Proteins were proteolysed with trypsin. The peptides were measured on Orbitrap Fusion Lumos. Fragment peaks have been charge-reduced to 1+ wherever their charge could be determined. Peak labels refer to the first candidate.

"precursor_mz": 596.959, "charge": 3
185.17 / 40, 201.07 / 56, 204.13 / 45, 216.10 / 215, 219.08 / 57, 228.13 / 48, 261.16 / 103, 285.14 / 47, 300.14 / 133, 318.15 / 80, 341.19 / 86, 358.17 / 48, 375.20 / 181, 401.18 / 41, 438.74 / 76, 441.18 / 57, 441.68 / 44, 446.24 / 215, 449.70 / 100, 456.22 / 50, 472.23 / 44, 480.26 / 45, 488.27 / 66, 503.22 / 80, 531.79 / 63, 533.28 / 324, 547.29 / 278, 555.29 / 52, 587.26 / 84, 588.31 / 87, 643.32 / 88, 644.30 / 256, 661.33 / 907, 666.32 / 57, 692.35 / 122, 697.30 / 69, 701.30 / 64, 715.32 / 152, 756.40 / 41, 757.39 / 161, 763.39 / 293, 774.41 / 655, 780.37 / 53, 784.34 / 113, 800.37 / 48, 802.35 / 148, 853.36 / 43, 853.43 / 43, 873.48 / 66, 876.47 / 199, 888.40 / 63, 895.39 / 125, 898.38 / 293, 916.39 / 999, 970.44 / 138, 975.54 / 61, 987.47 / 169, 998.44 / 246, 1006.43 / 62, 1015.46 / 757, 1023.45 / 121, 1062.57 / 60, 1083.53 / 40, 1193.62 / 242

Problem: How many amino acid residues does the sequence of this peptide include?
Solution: Number of residues: 16.

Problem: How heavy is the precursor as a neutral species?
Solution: With 1.00728 as the proton mass, (m/z − 1.00728) × 3 = 1787.855 Da.

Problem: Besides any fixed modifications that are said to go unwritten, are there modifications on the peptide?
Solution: No, nothing to report.

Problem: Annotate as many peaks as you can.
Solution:
b(2)	216.10
internal LN	228.13
y(2)	261.16
internal FH	285.14
y(3)-NH3	358.17
y(3)	375.20
internal NTAN	401.18
y(4)	446.24
b(8)-H2O++	449.70
y(5)	547.29
b(5)	587.26
y(6)-H2O	643.32
y(6)-NH3	644.30
y(6)	661.33
b(6)-H2O	697.30
b(6)	715.32
y(7)-H2O	756.40
y(7)-NH3	757.39
y(7)	774.41
b(7)-H2O	784.34
b(7)	802.35
y(8)	873.48
a(8)	888.40
b(8)-H2O	898.38
b(8)	916.39
a(9)	987.47
b(9)-NH3	998.44
b(9)	1015.46

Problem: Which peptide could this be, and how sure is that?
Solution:
1. SQFHSQSNVLNTANNK (prob. 99%)